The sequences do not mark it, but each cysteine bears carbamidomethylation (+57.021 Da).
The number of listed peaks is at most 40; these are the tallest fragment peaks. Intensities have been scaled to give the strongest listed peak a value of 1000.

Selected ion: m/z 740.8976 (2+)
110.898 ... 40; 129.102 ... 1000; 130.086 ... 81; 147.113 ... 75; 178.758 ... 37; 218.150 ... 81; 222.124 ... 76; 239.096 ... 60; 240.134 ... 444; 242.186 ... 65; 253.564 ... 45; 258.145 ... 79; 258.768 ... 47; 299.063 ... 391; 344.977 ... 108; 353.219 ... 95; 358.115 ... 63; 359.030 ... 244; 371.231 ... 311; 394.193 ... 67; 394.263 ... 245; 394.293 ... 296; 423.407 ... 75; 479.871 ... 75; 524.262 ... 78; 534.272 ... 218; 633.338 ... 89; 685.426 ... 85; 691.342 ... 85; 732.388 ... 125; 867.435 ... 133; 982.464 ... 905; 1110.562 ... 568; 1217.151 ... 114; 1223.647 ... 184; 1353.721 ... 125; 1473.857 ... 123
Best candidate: EKIKDYAVNMAAK
How sure: confident
Lower-ranked matches: n/a
PTMs: none
Monoisotopic mass: 1479.7755 Da
Precursor error: +3.4 ppm
Intensity explained: 64%
Bond coverage: 8 of 12
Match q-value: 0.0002
Protein match: Protein translocase subunit SecD (secD, A0A0B7H0V4)
Order not shown by the fragments: E1-K2, Y6-A7, N9-A11
Marked peaks:
y1-H2O: 129.10
y9: 982.46
y10: 1110.56
b2-H2O: 240.13
b3: 371.23
y5: 534.27
y11: 1223.65
y8: 867.44
precursor-NH3^2: 732.39
b3-H2O: 353.22
y6: 633.34
y2: 218.15
y1-NH3: 130.09
b2: 258.15
y1: 147.11
int(KI): 242.19

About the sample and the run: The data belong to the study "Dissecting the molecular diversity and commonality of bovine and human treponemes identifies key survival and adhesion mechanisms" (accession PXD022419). Sample conditions: organism: Treponema phagedenis; material: cell pellet. Proteolysis: trypsin. Data acquired on Q Exactive.